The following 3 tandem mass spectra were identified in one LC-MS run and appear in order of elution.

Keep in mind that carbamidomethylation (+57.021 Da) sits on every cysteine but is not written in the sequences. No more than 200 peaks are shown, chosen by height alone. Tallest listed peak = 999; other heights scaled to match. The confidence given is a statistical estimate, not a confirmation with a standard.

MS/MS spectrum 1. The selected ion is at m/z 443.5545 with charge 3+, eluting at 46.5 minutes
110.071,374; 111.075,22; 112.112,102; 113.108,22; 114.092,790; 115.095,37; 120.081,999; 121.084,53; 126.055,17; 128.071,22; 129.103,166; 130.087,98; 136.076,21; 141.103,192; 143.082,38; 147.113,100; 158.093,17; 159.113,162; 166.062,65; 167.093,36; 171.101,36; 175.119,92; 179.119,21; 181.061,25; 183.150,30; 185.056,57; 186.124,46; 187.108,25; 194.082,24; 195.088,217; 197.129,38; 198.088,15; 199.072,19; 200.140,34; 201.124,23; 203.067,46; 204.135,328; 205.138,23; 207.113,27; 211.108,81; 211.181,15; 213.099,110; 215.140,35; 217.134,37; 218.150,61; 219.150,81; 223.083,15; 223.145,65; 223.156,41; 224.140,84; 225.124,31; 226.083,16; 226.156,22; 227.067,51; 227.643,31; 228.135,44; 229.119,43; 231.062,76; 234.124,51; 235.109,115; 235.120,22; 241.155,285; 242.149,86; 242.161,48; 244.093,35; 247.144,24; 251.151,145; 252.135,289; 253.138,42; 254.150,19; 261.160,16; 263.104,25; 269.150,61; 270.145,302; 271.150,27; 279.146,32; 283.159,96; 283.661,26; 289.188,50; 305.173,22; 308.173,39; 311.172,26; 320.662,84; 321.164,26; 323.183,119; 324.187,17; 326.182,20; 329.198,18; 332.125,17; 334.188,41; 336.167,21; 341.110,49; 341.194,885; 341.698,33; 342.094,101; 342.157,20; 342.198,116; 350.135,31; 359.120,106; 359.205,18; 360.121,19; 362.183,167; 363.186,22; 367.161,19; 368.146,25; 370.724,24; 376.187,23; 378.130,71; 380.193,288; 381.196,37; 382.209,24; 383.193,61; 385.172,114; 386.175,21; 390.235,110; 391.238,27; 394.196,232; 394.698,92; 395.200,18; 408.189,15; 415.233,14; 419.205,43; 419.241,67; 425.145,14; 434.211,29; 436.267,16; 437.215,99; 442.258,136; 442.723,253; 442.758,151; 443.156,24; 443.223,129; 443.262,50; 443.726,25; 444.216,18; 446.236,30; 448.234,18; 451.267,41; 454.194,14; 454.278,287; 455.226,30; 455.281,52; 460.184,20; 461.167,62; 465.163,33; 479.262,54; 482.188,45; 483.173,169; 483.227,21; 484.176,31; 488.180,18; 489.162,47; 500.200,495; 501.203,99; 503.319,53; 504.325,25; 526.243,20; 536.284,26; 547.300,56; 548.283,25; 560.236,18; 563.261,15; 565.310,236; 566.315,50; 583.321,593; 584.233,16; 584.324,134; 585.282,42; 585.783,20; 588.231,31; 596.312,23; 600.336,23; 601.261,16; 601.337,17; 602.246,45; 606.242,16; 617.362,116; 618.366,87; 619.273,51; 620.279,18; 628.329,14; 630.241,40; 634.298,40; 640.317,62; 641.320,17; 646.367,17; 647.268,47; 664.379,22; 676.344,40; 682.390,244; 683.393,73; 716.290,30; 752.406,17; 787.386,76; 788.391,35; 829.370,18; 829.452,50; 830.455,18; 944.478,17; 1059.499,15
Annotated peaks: 147.113 is y1 +K; 204.135 is y2 +G; 341.194 is y3 +H; 171.101 is y3 2+; 454.278 is y4 +I; 227.643 is y4 2+; 583.321 is y5 +E; 682.390 is y6 +V; 829.452 is y7 +F; 415.233 is y7 2+; 944.478 is y8 +D; 270.145 is b2 +(ac)-VQ; 385.172 is b3 +D; 500.200 is b4 +D; 647.268 is b5 +F; 563.261 is b9 2+; 129.103 is y1-H2O; 130.087 is y1-NH3; 186.124 is y2-H2O; 187.108 is y2-NH3; 323.183 is y3-H2O; 436.267 is y4-H2O; 565.310 is y5-H2O; 283.159 is y5-H2O 2+; 664.379 is y6-H2O; 585.282 is y10-H2O 2+; 252.135 is b2-H2O; 367.161 is b3-H2O; 368.146 is b3-NH3; 482.188 is b4-H2O; 483.173 is b4-NH3; 630.241 is b5-NH3; 114.092 is a1; 242.149 is a2; 619.273 is a5; 167.093 is int HG-CO; 195.088 is int HG; 201.124 is int VE-CO; 203.067 is int DD-CO; 211.108 is int VE-H2O; 219.150 is int FV-CO; 223.156 is int IH-CO; 229.119 is int VE; 231.062 is int DD; 235.109 is int DF-CO; 244.093 is int QD; 247.144 is int FV; 251.151 is int IH; 263.104 is int DF; 308.173 is int IHG; 359.120 is int QDD; 362.183 is int EIH-H2O; 376.187 is int FVE; 378.130 is int DDF; 380.193 is int EIH; 437.215 is int EIHG; 479.262 is int VEIH; 110.071 is immonium H; 120.081 is immonium F; 111.075 is immonium H isotope; 115.095 is a1 isotope; 121.084 is immonium F isotope; 205.138 is y2 isotope; 253.138 is b2-H2O isotope; 271.150 is b2 isotope; 283.661 is y5-H2O 2+ isotope; 324.187 is y3-H2O isotope; 360.121 is int QDD isotope; 363.186 is int EIH-H2O isotope; 381.196 is int EIH isotope; 386.175 is b3 isotope; 455.281 is y4 isotope; 484.176 is b4-NH3 isotope; 501.203 is b4 isotope; 566.315 is y5-H2O isotope; 584.324 is y5 isotope; 585.783 is y10-H2O 2+ isotope; 620.279 is a5 isotope; 683.393 is y6 isotope; 830.455 is y7 isotope
Plausible peptides:
* (ac)-VQDDFVEIHGK, 99%
Error: +0.6 ppm; Cleavages seen: 9 of 10; Precursor neutral mass: 1327.642 Da; Order not fixed by the main ion series: V1-Q2

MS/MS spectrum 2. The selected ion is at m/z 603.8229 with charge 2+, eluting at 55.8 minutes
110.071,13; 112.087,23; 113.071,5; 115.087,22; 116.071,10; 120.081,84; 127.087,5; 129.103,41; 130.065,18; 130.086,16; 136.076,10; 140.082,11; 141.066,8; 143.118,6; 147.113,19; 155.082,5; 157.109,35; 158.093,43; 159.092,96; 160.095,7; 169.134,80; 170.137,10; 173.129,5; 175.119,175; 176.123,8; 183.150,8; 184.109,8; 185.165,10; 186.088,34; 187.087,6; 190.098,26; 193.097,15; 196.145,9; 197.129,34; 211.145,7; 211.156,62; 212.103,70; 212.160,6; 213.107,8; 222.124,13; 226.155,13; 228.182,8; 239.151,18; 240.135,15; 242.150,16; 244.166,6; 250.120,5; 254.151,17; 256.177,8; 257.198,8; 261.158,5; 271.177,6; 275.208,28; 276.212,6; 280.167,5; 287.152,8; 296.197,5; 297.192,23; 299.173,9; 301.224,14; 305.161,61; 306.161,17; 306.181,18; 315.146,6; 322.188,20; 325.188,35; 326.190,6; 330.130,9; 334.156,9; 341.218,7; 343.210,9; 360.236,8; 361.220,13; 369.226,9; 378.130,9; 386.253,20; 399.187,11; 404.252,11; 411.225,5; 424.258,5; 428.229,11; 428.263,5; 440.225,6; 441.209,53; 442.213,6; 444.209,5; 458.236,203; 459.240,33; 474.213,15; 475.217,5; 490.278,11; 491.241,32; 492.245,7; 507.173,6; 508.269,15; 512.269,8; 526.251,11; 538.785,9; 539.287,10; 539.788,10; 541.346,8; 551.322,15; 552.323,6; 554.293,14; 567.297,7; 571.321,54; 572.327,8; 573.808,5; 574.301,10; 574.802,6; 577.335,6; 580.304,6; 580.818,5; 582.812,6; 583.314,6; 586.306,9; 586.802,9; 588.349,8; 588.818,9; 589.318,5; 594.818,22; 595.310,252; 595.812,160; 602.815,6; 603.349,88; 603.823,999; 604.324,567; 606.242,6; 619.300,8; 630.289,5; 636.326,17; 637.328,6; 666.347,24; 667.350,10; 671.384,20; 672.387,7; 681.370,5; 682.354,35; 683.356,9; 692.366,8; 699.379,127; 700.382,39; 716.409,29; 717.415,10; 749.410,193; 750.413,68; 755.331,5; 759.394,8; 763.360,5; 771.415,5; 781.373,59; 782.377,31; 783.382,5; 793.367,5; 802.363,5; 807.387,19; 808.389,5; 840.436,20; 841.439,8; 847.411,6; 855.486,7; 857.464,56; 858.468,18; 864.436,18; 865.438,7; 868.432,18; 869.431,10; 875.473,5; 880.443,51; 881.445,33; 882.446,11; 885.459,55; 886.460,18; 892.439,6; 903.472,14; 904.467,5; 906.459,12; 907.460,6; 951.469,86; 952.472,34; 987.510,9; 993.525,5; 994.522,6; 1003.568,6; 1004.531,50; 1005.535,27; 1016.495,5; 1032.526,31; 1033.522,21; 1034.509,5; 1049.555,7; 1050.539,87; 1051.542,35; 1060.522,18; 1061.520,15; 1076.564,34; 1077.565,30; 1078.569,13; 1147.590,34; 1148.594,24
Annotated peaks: 175.119 is y1 +R; 322.188 is y2 +F; 508.269 is y3 +W; 636.326 is y4 +Q; 749.410 is y5 +I; 864.436 is y6 +D; 951.469 is y7 +S; 1050.539 is y8 +V; 256.177 is b2 +RV; 343.210 is b3 +S; 458.236 is b4 +D; 571.321 is b5 +I; 699.379 is b6 +Q; 885.459 is b7 +W; 1032.526 is b8 +F; 157.109 is y1-H2O; 158.093 is y1-NH3; 305.161 is y2-NH3; 491.241 is y3-NH3; 619.300 is y4-NH3; 847.411 is y6-NH3; 239.151 is b2-NH3; 440.225 is b4-H2O; 441.209 is b4-NH3; 554.293 is b5-NH3; 681.370 is b6-H2O; 682.354 is b6-NH3; 868.432 is b7-NH3; 228.182 is a2; 671.384 is a6; 857.464 is a7; 1004.531 is a8; 594.818 is prec-H2O 2+; 595.310 is prec-NH3 2+; 603.823 is prec 2+; 242.150 is int IQ; 287.152 is int QW-CO; 306.161 is int WF-CO; 315.146 is int QW; 334.156 is int WF; 428.229 is int IQW; 444.209 is int SDIQ; 112.087 is immonium R-NH3; 120.081 is immonium F; 159.092 is immonium W; 160.095 is immonium W isotope; 176.123 is y1 isotope; 442.213 is b4-NH3 isotope; 459.240 is b4 isotope; 492.245 is y3-NH3 isotope; 572.327 is b5 isotope; 595.812 is prec-NH3 2+ isotope; 604.324 is prec 2+ isotope; 637.328 is y4 isotope; 672.387 is a6 isotope; 683.356 is b6-NH3 isotope; 700.382 is b6 isotope; 750.413 is y5 isotope; 858.468 is a7 isotope; 865.438 is y6 isotope; 869.431 is b7-NH3 isotope; 886.460 is b7 isotope; 952.472 is y7 isotope; 1005.535 is a8 isotope; 1033.522 is b8 isotope; 1051.542 is y8 isotope
Plausible peptides:
* RVSDIQWFR, 99%
Error: +0.6 ppm; Cleavages seen: 8 of 8; Precursor neutral mass: 1205.631 Da; Order not fixed by the main ion series: none

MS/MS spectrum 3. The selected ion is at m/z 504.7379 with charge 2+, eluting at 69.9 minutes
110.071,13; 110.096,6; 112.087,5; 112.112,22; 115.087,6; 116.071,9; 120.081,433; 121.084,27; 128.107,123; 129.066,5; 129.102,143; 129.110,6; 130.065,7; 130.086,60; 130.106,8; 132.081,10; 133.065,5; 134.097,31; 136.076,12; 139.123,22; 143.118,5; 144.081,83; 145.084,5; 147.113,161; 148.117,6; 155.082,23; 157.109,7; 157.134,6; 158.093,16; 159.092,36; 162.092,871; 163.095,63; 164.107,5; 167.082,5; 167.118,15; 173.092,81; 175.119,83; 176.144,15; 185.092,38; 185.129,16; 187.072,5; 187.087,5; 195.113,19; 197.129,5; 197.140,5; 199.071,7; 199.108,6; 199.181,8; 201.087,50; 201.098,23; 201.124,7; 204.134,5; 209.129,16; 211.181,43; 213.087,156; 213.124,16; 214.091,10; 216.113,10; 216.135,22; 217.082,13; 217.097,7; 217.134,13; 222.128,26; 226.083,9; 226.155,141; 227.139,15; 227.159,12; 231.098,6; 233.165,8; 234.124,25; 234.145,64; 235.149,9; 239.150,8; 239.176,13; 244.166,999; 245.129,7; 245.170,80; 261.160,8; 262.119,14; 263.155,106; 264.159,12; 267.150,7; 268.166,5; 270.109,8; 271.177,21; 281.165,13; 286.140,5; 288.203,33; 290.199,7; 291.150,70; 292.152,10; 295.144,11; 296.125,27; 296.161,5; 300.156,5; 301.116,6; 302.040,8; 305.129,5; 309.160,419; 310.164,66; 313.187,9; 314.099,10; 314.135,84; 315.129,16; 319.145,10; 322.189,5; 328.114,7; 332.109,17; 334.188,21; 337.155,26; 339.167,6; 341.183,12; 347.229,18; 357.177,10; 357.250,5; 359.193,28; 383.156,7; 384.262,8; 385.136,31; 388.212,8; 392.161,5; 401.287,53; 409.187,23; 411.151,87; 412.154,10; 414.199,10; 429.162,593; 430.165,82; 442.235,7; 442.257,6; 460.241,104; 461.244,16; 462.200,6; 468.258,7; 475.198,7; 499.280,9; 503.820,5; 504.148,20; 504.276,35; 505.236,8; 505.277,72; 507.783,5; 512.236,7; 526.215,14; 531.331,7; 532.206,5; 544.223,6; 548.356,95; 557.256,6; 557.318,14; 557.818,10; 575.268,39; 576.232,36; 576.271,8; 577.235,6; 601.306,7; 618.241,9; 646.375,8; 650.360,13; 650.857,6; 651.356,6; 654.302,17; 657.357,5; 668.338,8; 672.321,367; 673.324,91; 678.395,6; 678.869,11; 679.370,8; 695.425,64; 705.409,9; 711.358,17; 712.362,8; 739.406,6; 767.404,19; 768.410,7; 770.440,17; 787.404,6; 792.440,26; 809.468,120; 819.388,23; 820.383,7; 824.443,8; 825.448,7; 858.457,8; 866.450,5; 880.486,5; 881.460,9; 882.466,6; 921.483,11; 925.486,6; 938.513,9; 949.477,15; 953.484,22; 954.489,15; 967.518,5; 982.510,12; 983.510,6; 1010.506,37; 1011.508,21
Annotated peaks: 147.113 is y1 +K; 244.166 is y2 +P; 359.193 is y3 +D; 460.241 is y4 +T; 575.268 is y5 +D; 672.321 is y6 +P; 819.388 is y7 +F; 337.155 is b2 +(ac)-FF; 129.102 is y1-H2O; 130.086 is y1-NH3; 226.155 is y2-H2O; 227.139 is y2-NH3; 341.183 is y3-H2O; 442.235 is y4-H2O; 557.256 is y5-H2O; 319.145 is b2-H2O; 162.092 is a1; 309.160 is a2; 185.092 is int PD-CO; 199.071 is int DT-H2O; 213.087 is int PD; 217.082 is int DT; 217.134 is int FP-CO; 245.129 is int FP; 296.125 is int PDT-H2O; 314.099 is int DTD-H2O; 314.135 is int PDT; 332.109 is int DTD; 429.162 is int PDTD; 526.215 is int PDTDP; 120.081 is immonium F; 121.084 is immonium F isotope; 148.117 is y1 isotope; 163.095 is a1 isotope; 214.091 is int PD isotope; 227.159 is y2-H2O isotope; 245.170 is y2 isotope; 310.164 is a2 isotope; 430.165 is int PDTD isotope; 461.244 is y4 isotope; 576.271 is y5 isotope; 673.324 is y6 isotope
Plausible peptides:
* (ac)-FFPDTDPK, 99%
Error: +1.2 ppm; Cleavages seen: 7 of 7; Precursor neutral mass: 1007.461 Da; Order not fixed by the main ion series: none

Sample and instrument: Species: Homo sapiens. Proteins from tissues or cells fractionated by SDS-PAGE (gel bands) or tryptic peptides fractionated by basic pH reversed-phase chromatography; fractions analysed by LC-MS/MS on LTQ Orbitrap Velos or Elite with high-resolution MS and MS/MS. The sample: clinical group: histologically normal; time: adult; material: retina; extract: SDS-PAGE gel protein fractionation; method: gel fractionation, LTQ Orbitrap Elite; fraction: 20. The sample was digested using trypsin. The spectra were recorded with HCD fragmentation.